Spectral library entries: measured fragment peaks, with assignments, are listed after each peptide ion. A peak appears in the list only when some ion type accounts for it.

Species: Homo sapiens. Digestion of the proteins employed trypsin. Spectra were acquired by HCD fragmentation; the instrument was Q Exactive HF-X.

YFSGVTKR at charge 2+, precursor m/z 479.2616
72.08 (int. 12) [imm(V)]
74.06 (int. 3) [imm(T)]
84.08 (int. 11) [imm(K-NH3)]
112.09 (int. 3) [imm(R-NH3)]
120.08 (int. 100) [imm(F)]
136.08 (int. 54) [imm(Y)]
175.12 (int. 19) [y1]
283.14 (int. 40) [a2]
311.14 (int. 8) [b2]
324.20 (int. 6) [y6++]
397.73 (int. 7) [y7++]
404.26 (int. 3) [y3]
560.35 (int. 7) [y5]
630.36 (int. 2) [y6-NH3]
647.38 (int. 39) [y6]
794.45 (int. 6) [y7]
Confidence in the match: very high